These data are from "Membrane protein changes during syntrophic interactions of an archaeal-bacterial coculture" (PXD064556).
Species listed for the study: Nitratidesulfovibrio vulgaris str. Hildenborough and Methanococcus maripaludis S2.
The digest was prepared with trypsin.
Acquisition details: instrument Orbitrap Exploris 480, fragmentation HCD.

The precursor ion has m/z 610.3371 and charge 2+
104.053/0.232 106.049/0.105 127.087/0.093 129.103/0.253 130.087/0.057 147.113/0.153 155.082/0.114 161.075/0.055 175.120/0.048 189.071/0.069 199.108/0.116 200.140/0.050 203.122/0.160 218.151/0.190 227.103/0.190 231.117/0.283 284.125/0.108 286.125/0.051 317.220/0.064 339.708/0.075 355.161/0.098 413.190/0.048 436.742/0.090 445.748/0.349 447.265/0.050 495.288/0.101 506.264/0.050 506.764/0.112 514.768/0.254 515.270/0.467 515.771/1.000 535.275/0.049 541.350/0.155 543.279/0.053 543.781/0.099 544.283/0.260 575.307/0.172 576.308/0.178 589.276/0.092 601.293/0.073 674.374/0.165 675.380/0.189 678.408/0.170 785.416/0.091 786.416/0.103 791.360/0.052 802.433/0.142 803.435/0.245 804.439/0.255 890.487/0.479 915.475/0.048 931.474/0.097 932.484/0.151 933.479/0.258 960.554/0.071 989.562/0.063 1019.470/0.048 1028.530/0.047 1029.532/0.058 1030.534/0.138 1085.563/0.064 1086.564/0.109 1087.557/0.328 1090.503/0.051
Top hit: VMVPDHPGVLR
Est. probability: 0.99
Modifications: none
Monoisotopic mass: 1218.6543 Da
Protein match: Homoserine dehydrogenase (hom, Q72DN9)
Position in protein: 351-361
Protein's organism: Nitratidesulfovibrio vulgaris
Order not shown by the fragments: V1-M2, P4-D5, P7-V9
Identified fragments:
* 175.12 = y1
* 541.35 = y5
* 678.41 = y6
* 339.71 = y6^2
* 890.49 = y8
* 445.75 = y8^2
* 989.56 = y9
* 495.29 = y9^2
* 231.12 = b2
* 932.48 = b9
* 436.74 = y8-H2O^2
* 203.12 = a2
* 104.05 = imm. M
Probably co-isolated: MGPEQVEEVAK (2+, m/z 608.80): y1 147.11, b2 189.07, y2 218.15, b3 286.13, y3 317.22, y5 575.31, y6 674.37, y7 802.43, y8 931.47, y9 1028.53